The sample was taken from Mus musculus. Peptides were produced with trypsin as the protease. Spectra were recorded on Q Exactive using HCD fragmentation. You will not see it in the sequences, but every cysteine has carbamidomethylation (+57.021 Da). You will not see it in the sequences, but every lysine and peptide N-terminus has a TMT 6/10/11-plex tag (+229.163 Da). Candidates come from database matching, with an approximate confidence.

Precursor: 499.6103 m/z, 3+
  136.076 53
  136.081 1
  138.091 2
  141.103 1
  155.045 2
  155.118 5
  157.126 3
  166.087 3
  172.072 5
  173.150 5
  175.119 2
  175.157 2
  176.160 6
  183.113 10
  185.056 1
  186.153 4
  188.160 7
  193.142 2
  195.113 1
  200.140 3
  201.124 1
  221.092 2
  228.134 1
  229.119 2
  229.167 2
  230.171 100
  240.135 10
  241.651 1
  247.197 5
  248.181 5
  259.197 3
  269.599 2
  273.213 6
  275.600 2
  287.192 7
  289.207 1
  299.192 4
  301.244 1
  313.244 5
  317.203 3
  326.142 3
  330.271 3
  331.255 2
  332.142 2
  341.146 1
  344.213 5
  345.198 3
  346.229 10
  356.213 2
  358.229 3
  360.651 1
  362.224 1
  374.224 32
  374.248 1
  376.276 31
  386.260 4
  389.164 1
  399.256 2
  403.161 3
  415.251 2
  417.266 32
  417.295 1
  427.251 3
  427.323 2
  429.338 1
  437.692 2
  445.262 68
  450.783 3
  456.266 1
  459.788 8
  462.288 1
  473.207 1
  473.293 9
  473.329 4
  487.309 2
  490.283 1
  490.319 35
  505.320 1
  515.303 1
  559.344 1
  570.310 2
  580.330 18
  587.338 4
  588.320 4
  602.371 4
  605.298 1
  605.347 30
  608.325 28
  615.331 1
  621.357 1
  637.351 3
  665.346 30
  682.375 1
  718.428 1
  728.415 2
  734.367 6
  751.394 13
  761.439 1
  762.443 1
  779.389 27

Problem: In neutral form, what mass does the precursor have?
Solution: Using (m/z − 1.00728) × 3, the mass is 1495.809 Da.

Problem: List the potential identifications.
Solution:
  GSAYGNIDNK [0.99]

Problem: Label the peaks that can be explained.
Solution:
136.08	immonium Y
172.07	int. GN
200.14	int. NI-CO
201.12	int. ID-CO
221.09	int. YG
228.13	int. NI
229.12	int. ID
230.17	whole tag
259.20	a1
287.19	b1
346.23	a2
356.21	b2-H2O
374.22	b2
376.28	y1
417.27	a3
427.25	b3-H2O
445.26	b3
473.29	y2-NH3
490.32	y2
580.33	a4
587.34	y3-H2O
588.32	y3-NH3
605.35	y3
608.33	b4
637.35	a5
665.35	b5
718.43	y4
751.39	a6
779.39	b6

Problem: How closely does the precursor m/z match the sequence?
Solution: Calculated m/z 499.6085 implies an error of +3.6 ppm.

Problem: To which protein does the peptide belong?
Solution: 1-acyl-sn-glycerol-3-phosphate acyltransferase delta (Agpat4, Q8K4X7), residues 364 to 373.

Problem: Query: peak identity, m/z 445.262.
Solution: The peak at m/z 445.262 is b3: the first 3 residues (GSA), charge 1+.

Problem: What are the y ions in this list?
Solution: y1, y2, y3 and y4.